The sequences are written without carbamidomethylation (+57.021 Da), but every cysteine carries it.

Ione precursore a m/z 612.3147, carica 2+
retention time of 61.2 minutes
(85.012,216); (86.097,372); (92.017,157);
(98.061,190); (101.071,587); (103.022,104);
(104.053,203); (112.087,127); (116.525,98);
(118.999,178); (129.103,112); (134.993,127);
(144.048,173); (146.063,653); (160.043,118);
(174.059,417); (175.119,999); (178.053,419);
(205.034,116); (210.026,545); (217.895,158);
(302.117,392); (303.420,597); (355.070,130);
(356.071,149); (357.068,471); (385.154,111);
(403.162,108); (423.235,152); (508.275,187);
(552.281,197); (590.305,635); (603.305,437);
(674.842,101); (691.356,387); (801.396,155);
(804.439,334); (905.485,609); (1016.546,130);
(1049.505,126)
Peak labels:
86.097  imm. L/I
101.071  imm. Q
104.053  imm. M
112.087  imm. R-NH3
146.063  a1
174.059  b1
175.119  y1
302.117  b2
385.154  b3-H2O
403.162  b3
423.235  y3
552.281  y4
603.305  p-H2O(2+)
691.356  y5-NH3
801.396  b6
804.439  y6-NH3
905.485  y7-NH3
1049.505  b8
Proposed peptide: [+42.0106]-MQTLREFTR 99%
Modified residues: acetylation on the N-terminus | Molecular formula: C52H86N16O16S | Intensity explained: 55% | Bonds covered: 6 of 8 | Protein: Exosome complex exonuclease RRP44 (Dvir\GJ23805, B4LXN5) | Protein positions: 1-9 | Precursor neutral mass: 1222.615 Da

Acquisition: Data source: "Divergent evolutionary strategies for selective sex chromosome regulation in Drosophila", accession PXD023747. Species of origin: Drosophila virilis. Conditions of this sample: treatment: FLAG pull-down of MSL2vir-FLAG; extract: anti-FLAG affinity purification, on-bead tryptic digest. Digestion enzyme: trypsin. How were the spectra acquired? On Q Exactive HF, using HCD.